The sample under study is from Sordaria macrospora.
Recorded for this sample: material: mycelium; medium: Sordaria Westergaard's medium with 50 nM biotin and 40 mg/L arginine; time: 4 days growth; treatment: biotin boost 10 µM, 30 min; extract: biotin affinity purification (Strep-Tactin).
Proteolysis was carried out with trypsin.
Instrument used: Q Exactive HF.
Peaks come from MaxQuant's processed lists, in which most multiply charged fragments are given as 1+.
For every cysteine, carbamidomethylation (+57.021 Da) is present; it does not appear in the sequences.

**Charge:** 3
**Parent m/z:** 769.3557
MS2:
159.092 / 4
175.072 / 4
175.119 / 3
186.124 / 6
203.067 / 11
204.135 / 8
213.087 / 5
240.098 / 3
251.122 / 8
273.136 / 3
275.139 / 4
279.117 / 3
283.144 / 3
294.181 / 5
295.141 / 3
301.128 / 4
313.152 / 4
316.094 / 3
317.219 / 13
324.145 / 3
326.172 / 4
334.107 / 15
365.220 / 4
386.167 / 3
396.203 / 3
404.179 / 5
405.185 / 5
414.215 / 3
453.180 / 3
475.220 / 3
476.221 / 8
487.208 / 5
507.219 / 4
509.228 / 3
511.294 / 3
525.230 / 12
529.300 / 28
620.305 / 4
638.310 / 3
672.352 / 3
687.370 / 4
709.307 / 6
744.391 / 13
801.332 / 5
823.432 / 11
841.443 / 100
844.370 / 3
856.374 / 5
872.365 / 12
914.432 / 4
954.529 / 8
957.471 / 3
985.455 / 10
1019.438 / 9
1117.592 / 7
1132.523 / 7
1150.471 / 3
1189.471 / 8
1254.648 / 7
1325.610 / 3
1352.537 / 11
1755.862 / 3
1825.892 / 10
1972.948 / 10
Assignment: SDMFAENAWHYIPGGTPDLGK
Confidence: 99%
Other candidates: none
Mods: none
Chemical formula: C104H148N26O32S
Theoretical neutral mass: 2305.0474 Da
Mass error: -0.9 ppm
Bond coverage: 12 of 20
Precursor neutral mass: 2305.045 Da
Order not fixed by the main ion series: S1-D2, A5-W9, G15-T16, P17-D18, G20-K21
Peak labels:
  159.092 imm(W)
  175.072 a2
  186.124 y2-H2O
  203.067 b2
  204.135 y2
  213.087 int PD
  251.122 int MF-CO
  273.136 int HY-CO
  279.117 int MF
  301.128 int HY
  313.152 int PGGT
  316.094 b3-H2O
  317.219 y3
  324.145 int WH
  326.172 int PDL
  334.107 b3
  386.167 int AENA
  414.215 int HYI
  487.208 int WHY
  509.228 int NAWH
  511.294 y5-H2O
  525.230 int PGGTPD
  529.300 y5
  687.370 y7
  744.391 y8
  823.432 y9-H2O
  841.443 y9
  954.529 y10
  1117.592 y11
  1189.471 b10
  1254.648 y12
  1352.537 b11
  1825.892 y17
  1972.948 y18